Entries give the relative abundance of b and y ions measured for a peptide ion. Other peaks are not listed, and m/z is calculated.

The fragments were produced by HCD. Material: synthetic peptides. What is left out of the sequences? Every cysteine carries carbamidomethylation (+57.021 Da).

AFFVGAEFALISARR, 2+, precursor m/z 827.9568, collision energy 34
175.119	76	y1
219.113	100	b2
366.181	80	b3
465.250	8	b4
467.285	24	y8^2+
489.289	12	y4
522.271	8	b5
531.806	8	y9^2+
567.325	8	y10^2+
593.308	8	b6
595.836	20	y11^2+
602.373	12	y5
645.370	32	y12^2+
715.457	4	y6
718.904	52	y13^2+
722.351	8	b7
786.494	12	y7
792.438	20	y14^2+
933.563	20	y8
1062.605	12	y9
1133.643	16	y10
1190.664	40	y11
1289.732	16	y12
1480.795	12	b14

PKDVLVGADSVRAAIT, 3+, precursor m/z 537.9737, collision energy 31
120.066	71	y1
226.155	15	b2
233.150	10	y2
277.171	2	b5^2+
326.705	4	b6^2+
341.182	9	b3
390.734	1	b8^2+
440.250	14	b4
448.248	9	b9^2+
452.248	1	y9^2+
491.764	1	b10^2+
531.325	10	y5
553.334	27	b5
619.349	5	b12^2+
630.393	10	y6
652.403	28	b6
654.867	15	b13^2+
690.386	100	b14^2+
709.424	6	b7
717.425	19	y7
746.928	37	b15^2+
780.461	4	b8
832.452	22	y8
895.488	3	b9
903.489	5	y9
960.511	20	y10
982.520	2	b10
1059.579	1	y11

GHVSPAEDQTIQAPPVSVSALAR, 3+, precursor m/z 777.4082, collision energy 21
195.088	1	b2
294.156	2	b3
381.188	2	b4
461.207	1	b9^2+
498.795	100	y10^2+
511.731	11	b10^2+
517.309	3	y5
534.314	9	y11^2+
568.273	9	b11^2+
598.343	7	y12^2+
616.378	2	y6
632.302	20	b12^2+
667.820	59	b13^2+
678.321	2	b7
703.410	3	y7
716.347	5	b14^2+
793.348	2	b8
814.407	2	b16^2+
899.531	9	y9
921.406	3	b9
996.584	76	y10
1022.454	8	b10
1067.621	15	y11
1135.538	7	b11
1195.679	17	y12
1263.596	5	b12
1308.763	1	y13
1334.634	24	b13

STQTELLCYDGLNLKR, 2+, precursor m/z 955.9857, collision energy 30
175.119	17	y1
189.087	2	b2
303.214	7	y2
317.146	6	b3
416.298	3	y3
418.193	15	b4
530.341	10	y4
547.236	12	b5
569.787	3	y9^2+
626.329	2	y10^2+
660.320	18	b6
682.871	3	y11^2+
700.446	51	y6
747.393	6	y12^2+
773.404	9	b7
797.917	17	y13^2+
815.473	20	y7
861.946	14	y14^2+
912.470	6	y15^2+
933.435	2	b8
978.537	34	y8
1138.567	100	y9
1211.525	3	b10
1251.651	74	y10
1364.735	42	y11
1493.778	19	y12
1594.826	14	y13

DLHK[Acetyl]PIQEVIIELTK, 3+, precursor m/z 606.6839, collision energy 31
147.113	6	y1
229.118	6	b2
248.160	21	y2
317.171	13	b5^2+
358.731	4	y6^2+
361.245	24	y3
366.177	11	b3
373.713	16	b6^2+
437.743	22	b7^2+
490.287	38	y4
502.264	30	b8^2+
536.283	96	b4
551.798	5	b9^2+
603.371	75	y5
633.336	19	b5
716.455	100	y6
746.420	51	b6
815.524	46	y7
874.478	16	b7
944.566	50	y8
1003.521	34	b8
1072.625	13	y9
1102.589	9	b9

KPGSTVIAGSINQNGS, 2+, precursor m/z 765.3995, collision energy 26
163.071	6	y2
226.155	15	b2
277.114	34	y3
405.173	26	y4
449.753	5	b10^2+
471.256	6	b5
506.295	4	b11^2+
519.216	41	y5
563.317	17	b12^2+
570.325	42	b6
627.346	54	b13^2+
632.300	8	y6
683.409	89	b7
684.367	50	b14^2+
712.878	57	b15^2+
719.332	5	y7
754.446	78	b8
776.353	12	y8
811.467	20	b9
847.390	30	y9
898.499	44	b10
960.474	13	y10
1011.583	100	b11
1125.626	54	b12
1253.685	39	b13

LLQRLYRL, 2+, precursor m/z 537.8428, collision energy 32
227.175	2	b2
424.759	1	y6^2+
451.266	2	y3
472.295	4	b7^2+
481.301	100	y7^2+
511.335	1	b4
564.350	3	y4
787.482	2	b6

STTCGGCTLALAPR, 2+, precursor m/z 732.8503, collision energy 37
175.119	15	y1
189.087	13	b2
272.172	37	y2
343.209	41	y3
456.293	23	y4
527.330	38	y5
640.414	22	y6
741.462	25	y7
901.492	20	y8
958.514	31	y9
1015.535	100	y10
1175.566	36	y11
1276.614	15	y12

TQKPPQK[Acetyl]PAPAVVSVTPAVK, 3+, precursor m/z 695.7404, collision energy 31
147.113	8	y1
230.114	47	b2
246.181	7	y2
317.218	3	y3
340.690	1	b6^2+
358.208	7	b3
414.271	60	y4
425.743	26	b7^2+
455.261	4	b4
474.269	13	b8^2+
509.788	23	b9^2+
515.319	26	y5
534.327	29	y11^2+
552.314	1	b5
558.314	2	b10^2+
593.833	9	b11^2+
614.387	15	y6
618.372	4	y13^2+
643.367	6	b12^2+
680.373	11	b6
701.419	71	y7
703.424	5	y14^2+
800.488	69	y8
815.980	4	y16^2+
850.478	36	b7
864.506	48	y17^2+
899.556	35	y9
928.554	29	y18^2+
970.593	14	y10
1018.568	29	b9
1067.646	100	y11
1138.683	6	y12
1186.658	5	b11
1235.736	27	y13
1285.726	3	b12

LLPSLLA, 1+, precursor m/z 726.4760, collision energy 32
203.139	7	y2
227.175	22	b2
316.223	7	y3
324.228	7	b3
411.260	94	b4
500.308	100	y5
524.344	35	b5

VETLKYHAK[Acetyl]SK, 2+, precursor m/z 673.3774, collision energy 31
147.113	44	y1
229.118	57	b2
234.145	36	y2
330.166	58	b3
404.250	37	y3
443.250	11	b4
452.256	15	y7^2+
475.287	46	y4
508.798	13	y8^2+
556.809	10	b9^2+
559.322	86	y9^2+
612.346	63	y5
623.843	47	y10^2+
734.408	9	b6
775.410	100	y6
903.505	64	y7
1016.589	26	y8
1112.610	8	b9
1117.636	53	y9

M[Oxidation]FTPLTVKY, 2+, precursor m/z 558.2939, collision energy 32
182.081	29	y1
295.111	100	b2
310.176	71	y2
312.192	38	y5^2+
360.718	11	y6^2+
396.159	39	b3
409.245	16	y3
510.292	19	y4
606.296	3	b5
623.376	7	y5
720.429	68	y6
821.477	32	y7
934.507	6	b8
968.545	7	y8

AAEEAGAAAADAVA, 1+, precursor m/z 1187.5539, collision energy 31
272.124	19	b3
401.167	19	b4
472.204	20	b5
529.225	47	b6
600.262	100	b7
671.299	96	b8
742.337	53	b9
813.374	19	b10
928.401	28	b11
999.438	15	b12

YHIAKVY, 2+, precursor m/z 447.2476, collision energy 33
182.081	50	y1
281.150	10	y2
301.130	100	b2
307.176	2	b5^2+
356.711	7	b6^2+
365.716	49	y6^2+
409.245	11	y3
414.214	37	b3
480.282	12	y4
485.251	14	b4
593.366	11	y5
613.346	14	b5
712.414	9	b6
730.425	4	y6